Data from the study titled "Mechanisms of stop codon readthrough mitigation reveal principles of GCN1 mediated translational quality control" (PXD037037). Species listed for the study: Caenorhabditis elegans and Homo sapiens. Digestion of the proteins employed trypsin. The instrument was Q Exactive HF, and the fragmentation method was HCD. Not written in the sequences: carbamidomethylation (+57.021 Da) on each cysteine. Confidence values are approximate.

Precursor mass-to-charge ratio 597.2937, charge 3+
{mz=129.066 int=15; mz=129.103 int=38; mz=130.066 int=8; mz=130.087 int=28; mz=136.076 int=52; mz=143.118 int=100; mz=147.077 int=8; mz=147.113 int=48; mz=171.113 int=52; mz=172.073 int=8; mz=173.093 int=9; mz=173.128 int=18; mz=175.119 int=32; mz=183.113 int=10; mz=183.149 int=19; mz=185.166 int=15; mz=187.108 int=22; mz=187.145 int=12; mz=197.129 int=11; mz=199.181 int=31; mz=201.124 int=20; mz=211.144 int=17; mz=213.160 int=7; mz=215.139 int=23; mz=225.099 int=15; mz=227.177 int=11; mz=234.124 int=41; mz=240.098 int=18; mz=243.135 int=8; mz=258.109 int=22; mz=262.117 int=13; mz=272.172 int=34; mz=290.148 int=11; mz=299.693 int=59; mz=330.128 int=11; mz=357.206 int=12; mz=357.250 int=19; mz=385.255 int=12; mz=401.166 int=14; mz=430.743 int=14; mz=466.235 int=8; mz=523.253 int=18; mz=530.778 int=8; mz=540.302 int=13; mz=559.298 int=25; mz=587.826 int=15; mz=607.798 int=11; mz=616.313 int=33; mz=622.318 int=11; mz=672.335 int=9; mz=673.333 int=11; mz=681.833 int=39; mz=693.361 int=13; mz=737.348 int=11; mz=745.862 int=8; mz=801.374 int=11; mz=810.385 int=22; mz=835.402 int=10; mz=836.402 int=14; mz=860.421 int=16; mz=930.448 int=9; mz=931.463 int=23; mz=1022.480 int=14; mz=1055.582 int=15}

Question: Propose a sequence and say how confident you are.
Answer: AVEQMNGAEFN[Deamidated]GRPLR - confident, 99%

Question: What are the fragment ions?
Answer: a2 (143.118), b2 (171.113), y1 (175.119), int GAE-H2O (240.098), int GAE (258.109), y5^2 (299.693), y6^2 (357.206), y3 (385.255), y7^2 (430.743), y9^2 (530.778), y10^2 (559.298), y11-NH3^2 (607.798), y11^2 (616.313), y12^2 (681.833), y13-NH3^2 (737.348), y13^2 (745.862), y14-H2O^2 (801.374), y14^2 (810.385)

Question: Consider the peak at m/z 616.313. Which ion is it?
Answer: The annotation at m/z 616.313 is y11^2, which stands for the last 11 residues (NGAEFNGRPLR), charge 2+.